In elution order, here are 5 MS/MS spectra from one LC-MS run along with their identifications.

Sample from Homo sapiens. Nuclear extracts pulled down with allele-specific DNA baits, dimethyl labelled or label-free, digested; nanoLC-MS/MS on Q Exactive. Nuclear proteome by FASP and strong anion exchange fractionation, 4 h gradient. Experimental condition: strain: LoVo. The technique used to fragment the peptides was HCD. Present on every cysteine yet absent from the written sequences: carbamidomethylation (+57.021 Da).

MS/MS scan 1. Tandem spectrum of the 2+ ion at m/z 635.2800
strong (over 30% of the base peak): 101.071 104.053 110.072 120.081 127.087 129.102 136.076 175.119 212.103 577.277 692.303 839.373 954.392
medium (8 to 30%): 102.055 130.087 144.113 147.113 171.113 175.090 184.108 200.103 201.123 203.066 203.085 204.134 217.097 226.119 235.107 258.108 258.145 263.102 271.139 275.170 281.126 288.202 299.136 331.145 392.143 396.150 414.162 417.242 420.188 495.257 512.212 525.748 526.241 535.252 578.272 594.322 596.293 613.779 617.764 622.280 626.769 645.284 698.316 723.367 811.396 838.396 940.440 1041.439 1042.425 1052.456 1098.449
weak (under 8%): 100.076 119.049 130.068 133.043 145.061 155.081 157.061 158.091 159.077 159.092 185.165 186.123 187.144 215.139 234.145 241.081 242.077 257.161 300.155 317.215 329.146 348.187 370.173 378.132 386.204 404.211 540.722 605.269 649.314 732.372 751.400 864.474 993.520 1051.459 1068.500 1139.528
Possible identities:
1. (carb)-KGSDFDCELR (prob. 0.99)
From protein: Heterogeneous nuclear ribonucleoprotein K (HNRNPK, P61978)
Protein positions: 139-148
What each peak is:
120.081	imm. F
692.303	y5
839.373	y6
212.103	b2-NH3
577.277	y4
175.119	y1
954.392	y7
288.202	y2
1041.439	y8
1098.449	y9
102.055	imm. E
626.769	precursor-NH3²⁺
414.162	b4-NH3
144.113	a1
420.188	y6²⁺
417.242	y3
299.136	b3-NH3
512.212	y8-H2O²⁺
540.722	y9-H2O²⁺
158.091	y1-NH3
133.043	imm. C(cam)
378.132	internal DFD

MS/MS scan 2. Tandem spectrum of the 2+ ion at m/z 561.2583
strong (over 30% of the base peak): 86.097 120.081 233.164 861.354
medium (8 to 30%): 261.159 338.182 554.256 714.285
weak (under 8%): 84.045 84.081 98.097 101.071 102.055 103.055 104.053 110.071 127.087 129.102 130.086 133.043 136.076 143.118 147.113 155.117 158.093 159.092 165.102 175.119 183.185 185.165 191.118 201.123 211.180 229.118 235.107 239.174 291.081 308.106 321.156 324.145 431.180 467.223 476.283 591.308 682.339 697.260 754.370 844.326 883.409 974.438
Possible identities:
1. FLFCSEYR (prob. 0.99)
What each peak is:
120.081	imm. F
233.164	a2
86.097	imm. L/I
861.354	y6
714.285	y5
261.159	b2
554.256	y4
338.182	y2
175.119	y1
136.076	imm. Y
308.106	internal FC
974.438	y7
431.180	y6²⁺
84.045	imm. E-H2O
102.055	imm. E
321.156	y2-NH3
844.326	y6-NH3
133.043	imm. C(cam)
467.223	y3
697.260	y5-NH3
158.093	y1-NH3

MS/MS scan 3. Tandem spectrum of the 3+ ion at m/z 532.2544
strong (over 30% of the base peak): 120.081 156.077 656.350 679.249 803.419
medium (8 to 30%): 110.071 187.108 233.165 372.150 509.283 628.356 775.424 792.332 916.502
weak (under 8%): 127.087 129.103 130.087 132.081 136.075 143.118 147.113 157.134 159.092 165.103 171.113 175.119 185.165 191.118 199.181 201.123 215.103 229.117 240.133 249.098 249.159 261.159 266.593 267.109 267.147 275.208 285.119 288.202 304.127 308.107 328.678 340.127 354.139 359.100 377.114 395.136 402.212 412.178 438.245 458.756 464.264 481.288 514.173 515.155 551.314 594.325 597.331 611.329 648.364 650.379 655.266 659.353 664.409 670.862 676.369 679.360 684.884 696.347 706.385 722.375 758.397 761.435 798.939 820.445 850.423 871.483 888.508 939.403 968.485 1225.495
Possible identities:
1. RPPSAFFLFCSEH (prob. 0.99)
From protein: High mobility group protein B2 (HMGB2, P26583)
Protein positions: 97-109
What each peak is:
120.081	imm. F
803.419	b7
656.350	b6
156.077	y1
679.249	y5
509.283	b5
775.424	a7
628.356	a6
372.150	y3
110.071	imm. H
792.332	y6
233.165	internal FL-CO
916.502	b8
481.288	a5
888.508	a8
267.109	y2-H2O
285.119	y2
458.756	b8²⁺
939.403	y7
402.212	b7²⁺
328.678	b6²⁺
308.107	internal FC
340.127	y5²⁺
261.159	internal FL
359.100	internal CSE-H2O
377.114	internal CSE
514.173	y4-H2O
354.139	y3-H2O
438.245	b4
395.136	internal FCS
266.593	y4²⁺

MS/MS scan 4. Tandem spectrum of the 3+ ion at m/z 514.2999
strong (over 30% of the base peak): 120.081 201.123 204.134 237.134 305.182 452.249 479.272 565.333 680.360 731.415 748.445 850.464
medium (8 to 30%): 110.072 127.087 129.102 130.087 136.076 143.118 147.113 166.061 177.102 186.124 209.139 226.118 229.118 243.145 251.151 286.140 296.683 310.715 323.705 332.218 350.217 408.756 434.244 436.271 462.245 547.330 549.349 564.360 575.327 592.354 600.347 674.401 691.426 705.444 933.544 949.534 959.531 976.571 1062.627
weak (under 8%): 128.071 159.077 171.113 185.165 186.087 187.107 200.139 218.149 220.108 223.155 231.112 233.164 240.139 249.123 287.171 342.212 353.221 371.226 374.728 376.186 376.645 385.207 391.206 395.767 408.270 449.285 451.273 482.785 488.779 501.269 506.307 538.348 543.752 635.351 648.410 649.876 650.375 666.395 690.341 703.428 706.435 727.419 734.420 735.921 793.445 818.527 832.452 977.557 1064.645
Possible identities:
1. (carb)-AKVHLVGIDIFTGK (prob. 0.99)
What each peak is:
452.249	y4
680.360	y6
305.182	y3
850.464	y8
204.134	y2
479.272	b4
565.333	y5
120.081	imm. F
201.123	internal ID-CO
237.134	internal VH
748.445	b7
731.415	b7-NH3
129.102	y1-H2O
575.327	b5-NH3
462.245	b4-NH3
350.217	internal VHL
592.354	b5
110.072	imm. H
143.118	internal GI-CO
434.244	y4-H2O
229.118	internal ID
949.534	y9
286.140	internal GID
147.113	y1
959.531	b9-NH3
674.401	b6-NH3
251.151	internal HL
186.124	y2-H2O
1062.627	y10
547.330	y5-H2O
976.571	b9
600.347	y11²⁺
243.145	b2
564.360	a5
130.087	y1-NH3
226.118	b2-NH3
691.426	b6
296.683	b5²⁺
209.139	internal VH-CO
171.113	internal GI
793.445	y7
449.285	internal VHLV
832.452	y8-H2O
342.212	b3
287.171	y3-H2O
376.186	internal DIF
488.779	b9²⁺
223.155	internal HL-CO
650.375	y12²⁺ isotope
240.139	b4²⁺
187.107	y2-NH3
249.123	internal FT
231.112	internal FT-H2O
385.207	internal VGID
374.728	b7²⁺
649.876	y12²⁺
159.077	internal TG

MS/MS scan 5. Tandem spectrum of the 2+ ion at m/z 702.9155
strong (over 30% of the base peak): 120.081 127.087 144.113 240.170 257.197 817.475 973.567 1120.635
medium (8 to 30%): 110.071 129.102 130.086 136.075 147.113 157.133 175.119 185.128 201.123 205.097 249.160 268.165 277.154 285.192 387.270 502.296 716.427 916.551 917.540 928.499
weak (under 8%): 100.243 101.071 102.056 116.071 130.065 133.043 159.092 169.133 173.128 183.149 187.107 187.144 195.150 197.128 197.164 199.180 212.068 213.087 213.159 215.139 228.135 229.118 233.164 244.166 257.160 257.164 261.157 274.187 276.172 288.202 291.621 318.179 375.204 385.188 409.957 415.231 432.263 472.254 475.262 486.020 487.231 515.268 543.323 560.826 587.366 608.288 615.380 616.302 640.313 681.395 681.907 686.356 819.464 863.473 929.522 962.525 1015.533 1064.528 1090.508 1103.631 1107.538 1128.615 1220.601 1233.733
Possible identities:
1. (carb)-KIFGVTTLDIVR (prob. 0.99)
From protein: Malate dehydrogenase, mitochondrial (MDH2, P40926)
Protein positions: 165-176
What each peak is:
1120.635	y10
817.475	y7
257.197	a2
120.081	imm. F
973.567	y9
144.113	a1
285.192	b2
175.119	y1
268.165	b2-NH3
716.427	y6
916.551	y8
387.270	y3
502.296	y4
205.097	internal FG
201.123	internal VT
615.380	y5
415.231	b3-NH3
197.128	internal TL-H2O
1233.733	y11
274.187	y2
233.164	internal IF-CO
472.254	b4-NH3
229.118	internal LD
261.157	internal IF
215.139	internal TL
318.179	internal IFG
187.144	internal TL-CO
560.826	y10²⁺
213.159	internal IV
257.160	y2-NH3
173.128	internal VT-CO
432.263	b3